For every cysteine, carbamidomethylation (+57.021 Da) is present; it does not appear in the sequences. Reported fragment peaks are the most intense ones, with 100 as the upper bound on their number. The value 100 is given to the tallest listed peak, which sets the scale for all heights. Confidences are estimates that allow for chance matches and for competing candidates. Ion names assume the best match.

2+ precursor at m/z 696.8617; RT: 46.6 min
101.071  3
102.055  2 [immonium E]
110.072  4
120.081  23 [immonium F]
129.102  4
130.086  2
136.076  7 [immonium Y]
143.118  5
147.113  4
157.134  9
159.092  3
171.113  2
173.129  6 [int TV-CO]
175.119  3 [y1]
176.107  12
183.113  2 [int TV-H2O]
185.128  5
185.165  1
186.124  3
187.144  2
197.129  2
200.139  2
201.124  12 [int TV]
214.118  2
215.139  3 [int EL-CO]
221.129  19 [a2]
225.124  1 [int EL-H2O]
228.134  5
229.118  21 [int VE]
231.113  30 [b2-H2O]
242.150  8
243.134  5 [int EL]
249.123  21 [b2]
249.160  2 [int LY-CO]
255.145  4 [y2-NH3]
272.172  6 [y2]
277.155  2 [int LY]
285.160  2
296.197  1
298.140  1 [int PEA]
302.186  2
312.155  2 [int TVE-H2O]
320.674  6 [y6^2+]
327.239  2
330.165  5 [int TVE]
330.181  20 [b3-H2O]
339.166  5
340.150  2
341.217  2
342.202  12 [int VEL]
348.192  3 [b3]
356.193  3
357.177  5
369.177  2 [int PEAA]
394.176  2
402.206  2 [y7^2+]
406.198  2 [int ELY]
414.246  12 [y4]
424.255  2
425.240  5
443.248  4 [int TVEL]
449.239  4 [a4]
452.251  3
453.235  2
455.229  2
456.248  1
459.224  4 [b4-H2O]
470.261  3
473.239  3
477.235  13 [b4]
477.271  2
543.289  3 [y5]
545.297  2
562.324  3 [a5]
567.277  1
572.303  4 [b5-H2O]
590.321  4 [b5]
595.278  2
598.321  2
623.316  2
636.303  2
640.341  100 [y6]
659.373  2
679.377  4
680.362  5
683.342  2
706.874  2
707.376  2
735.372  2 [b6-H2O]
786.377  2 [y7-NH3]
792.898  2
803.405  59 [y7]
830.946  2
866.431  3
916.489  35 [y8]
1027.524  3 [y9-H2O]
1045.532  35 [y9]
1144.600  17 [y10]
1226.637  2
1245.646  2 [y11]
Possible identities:
1. FTVELYPEAAPR (confident)
Molecular formula: C65H97N15O19
Precursor error: +0.2 ppm
Matched intensity: 77%
Source protein: Peptidyl-prolyl cis-trans isomerase (ppiA, Q0KCB1)
Protein positions: 42-53
Taxon: Cupriavidus necator
Order not shown by the fragments: none

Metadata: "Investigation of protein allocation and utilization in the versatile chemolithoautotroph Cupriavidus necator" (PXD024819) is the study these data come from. Sample: Cupriavidus necator H16. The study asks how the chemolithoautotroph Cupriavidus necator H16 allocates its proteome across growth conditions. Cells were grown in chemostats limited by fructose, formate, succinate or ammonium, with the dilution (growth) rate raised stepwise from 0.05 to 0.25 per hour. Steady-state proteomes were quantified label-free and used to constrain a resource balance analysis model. The sample: strain: H16 (DSM 428); genome: GCA_000009285.2; material: whole cells; setting: chemostat steady state; medium: minimal medium, ammonium limitation (fructose carbon source); dilution rate: 0.20 per hour. Proteolysis: trypsin. Mass spectrometer Q Exactive HF, fragmentation HCD.